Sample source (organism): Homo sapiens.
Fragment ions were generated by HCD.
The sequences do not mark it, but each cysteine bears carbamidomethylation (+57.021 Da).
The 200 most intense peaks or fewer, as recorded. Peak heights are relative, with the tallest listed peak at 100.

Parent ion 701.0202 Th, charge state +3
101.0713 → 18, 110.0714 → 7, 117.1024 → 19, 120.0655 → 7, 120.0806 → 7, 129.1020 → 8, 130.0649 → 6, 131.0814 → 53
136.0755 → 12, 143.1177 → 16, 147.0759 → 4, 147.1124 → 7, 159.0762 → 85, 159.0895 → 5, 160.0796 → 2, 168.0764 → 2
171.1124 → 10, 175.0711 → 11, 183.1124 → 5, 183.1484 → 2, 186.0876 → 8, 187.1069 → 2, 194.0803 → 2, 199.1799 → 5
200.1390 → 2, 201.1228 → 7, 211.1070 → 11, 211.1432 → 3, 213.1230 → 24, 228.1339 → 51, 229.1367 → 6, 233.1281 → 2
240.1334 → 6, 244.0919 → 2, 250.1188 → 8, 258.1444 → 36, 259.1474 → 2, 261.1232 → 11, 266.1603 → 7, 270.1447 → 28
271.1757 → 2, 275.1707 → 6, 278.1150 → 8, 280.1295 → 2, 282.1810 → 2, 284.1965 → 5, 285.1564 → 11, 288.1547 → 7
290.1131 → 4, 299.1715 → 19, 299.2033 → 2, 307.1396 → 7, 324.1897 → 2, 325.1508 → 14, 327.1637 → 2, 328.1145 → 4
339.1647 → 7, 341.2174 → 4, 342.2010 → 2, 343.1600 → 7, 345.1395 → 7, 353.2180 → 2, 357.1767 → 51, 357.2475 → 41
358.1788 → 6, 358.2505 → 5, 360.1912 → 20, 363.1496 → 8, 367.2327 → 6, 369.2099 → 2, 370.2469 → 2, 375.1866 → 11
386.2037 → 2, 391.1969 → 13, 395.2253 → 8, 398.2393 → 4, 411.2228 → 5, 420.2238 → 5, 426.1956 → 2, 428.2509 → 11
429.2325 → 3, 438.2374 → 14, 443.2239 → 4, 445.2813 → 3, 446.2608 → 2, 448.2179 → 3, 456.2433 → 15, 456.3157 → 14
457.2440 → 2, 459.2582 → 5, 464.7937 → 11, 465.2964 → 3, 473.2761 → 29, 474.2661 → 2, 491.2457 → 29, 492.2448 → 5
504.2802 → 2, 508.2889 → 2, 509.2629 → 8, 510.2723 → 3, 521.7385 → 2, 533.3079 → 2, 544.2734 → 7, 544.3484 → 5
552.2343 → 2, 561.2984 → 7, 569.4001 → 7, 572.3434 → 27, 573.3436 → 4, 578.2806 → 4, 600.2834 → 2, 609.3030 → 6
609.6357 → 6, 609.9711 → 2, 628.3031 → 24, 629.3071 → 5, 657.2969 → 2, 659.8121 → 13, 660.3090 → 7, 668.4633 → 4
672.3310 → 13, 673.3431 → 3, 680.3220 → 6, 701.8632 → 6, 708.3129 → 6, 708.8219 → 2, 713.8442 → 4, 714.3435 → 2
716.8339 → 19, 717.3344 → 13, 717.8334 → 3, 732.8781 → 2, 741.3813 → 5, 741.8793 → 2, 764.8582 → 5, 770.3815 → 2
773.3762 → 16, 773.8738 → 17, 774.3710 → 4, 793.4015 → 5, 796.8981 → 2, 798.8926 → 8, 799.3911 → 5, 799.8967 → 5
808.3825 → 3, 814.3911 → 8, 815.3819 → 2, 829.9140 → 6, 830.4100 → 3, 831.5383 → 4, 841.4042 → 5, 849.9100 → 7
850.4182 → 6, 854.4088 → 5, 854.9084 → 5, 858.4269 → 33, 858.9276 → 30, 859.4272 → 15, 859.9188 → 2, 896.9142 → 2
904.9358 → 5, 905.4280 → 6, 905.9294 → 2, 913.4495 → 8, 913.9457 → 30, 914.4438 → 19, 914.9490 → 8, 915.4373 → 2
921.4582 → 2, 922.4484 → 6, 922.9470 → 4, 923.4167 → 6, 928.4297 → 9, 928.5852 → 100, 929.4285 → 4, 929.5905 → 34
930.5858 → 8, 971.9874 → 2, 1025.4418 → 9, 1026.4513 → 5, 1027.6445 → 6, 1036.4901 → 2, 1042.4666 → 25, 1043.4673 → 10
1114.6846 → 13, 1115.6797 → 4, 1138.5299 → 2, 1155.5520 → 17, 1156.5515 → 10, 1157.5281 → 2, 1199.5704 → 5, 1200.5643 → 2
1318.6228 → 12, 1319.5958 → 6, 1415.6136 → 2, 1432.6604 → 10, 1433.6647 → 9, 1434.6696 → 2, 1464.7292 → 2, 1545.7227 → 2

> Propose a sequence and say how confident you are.
SAVQGLLNYINNWHKQDT
Estimated confidence: very strong

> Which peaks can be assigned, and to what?
159.08 → b2
131.08 → a2
258.14 → b3
858.43 → y14^2
913.95 → y15-NH3^2
858.93 → y14^2 iso1
491.25 → y4
1042.47 → y8
628.30 → y5
299.17 → int(AVQ)
914.44 → y15-NH3^2 iso1
716.83 → y11^2
101.07 → imm Q
773.87 → y12^2 iso1
1155.55 → y9
773.38 → y12^2
859.43 → y14^2 iso2
659.81 → y10^2
717.33 → y11^2 iso1
391.20 → int(LNY)
1318.62 → y10
136.08 → imm Y
285.16 → int(VQG)
1043.47 → y8 iso1
1432.66 → y11
1156.55 → y9 iso1
928.43 → y7
1433.66 → y11 iso1
1025.44 → y8-NH3
913.45 → y15-H2O^2
814.39 → y6
363.15 → y3
914.95 → y15-NH3^2 iso2
849.91 → y14-NH3^2
345.14 → y3-H2O
660.31 → y10^2 iso1
120.07 → y1
110.07 → imm H
850.42 → y14-NH3^2 iso1
708.31 → y11-NH3^2
829.91 → y13^2
922.45 → y15^2
240.13 → b3-H2O
159.09 → imm W
1026.45 → y8-NH3 iso1
284.20 → int(GLL)
764.86 → y12-NH3^2
629.31 → y5 iso1
492.24 → y4 iso1
578.28 → y9^2
922.95 → y15^2 iso1
398.24 → int(VQGL)
341.22 → int(LLN)
443.22 → b5
774.37 → y12^2 iso2
929.43 → y7 iso1
830.41 → y13^2 iso1
717.83 → y11^2 iso2
259.15 → b3 iso1
504.28 → int(LLNY)
796.90 → b14-H2O^2
552.23 → int(NNWH)
1138.53 → y9-NH3
386.20 → b4
160.08 → b2 iso1
1434.67 → y11 iso2
971.99 → y16^2
521.74 → y8^2
426.20 → b5-NH3

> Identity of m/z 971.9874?
The peak at m/z 971.9874 is y16^2: the last 16 residues (VQGLLNYINNWHKQDT), charge 2+.

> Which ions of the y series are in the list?
y1, y3, y4, y5, y6, y7, y8, y9, y10, y11, y12, y13, y14, y15 and y16.

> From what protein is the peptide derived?
Izumo sperm-egg fusion protein 4 (IZUMO4, Q1ZYL8), residues 165 to 182.